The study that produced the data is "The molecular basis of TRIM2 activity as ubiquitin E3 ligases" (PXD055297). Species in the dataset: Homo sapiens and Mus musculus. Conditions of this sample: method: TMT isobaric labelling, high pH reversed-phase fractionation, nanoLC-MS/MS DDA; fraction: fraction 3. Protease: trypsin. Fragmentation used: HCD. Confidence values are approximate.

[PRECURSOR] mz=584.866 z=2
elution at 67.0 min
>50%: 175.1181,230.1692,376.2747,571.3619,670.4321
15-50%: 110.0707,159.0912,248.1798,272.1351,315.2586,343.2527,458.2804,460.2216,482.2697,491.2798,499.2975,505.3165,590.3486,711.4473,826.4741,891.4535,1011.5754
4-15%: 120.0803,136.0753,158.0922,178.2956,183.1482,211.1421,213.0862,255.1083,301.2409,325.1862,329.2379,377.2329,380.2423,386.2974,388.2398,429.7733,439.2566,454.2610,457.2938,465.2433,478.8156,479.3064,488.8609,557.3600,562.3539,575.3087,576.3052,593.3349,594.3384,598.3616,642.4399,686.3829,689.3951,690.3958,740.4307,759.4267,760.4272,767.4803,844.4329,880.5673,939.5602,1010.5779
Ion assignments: 230.1692 whole tag | 670.4321 b4 | 571.3619 b3 | 175.1181 y1 | 458.2804 b2 | 711.4473 y6 | 343.2527 b1 | 499.2975 y4 | 482.2697 y4-17 | 315.2586 a1 | 826.4741 y7 | 272.1351 y2-17 | 158.0922 y1-17 | 642.4399 a4 | 880.5673 b6 | 325.1862 int. PIN | 767.4803 b5 | 598.3616 y5
Best hit: [TMT6plex]-LDLVPINR - 0.99
PTMs: a TMT 6/10/11-plex tag on the N-terminus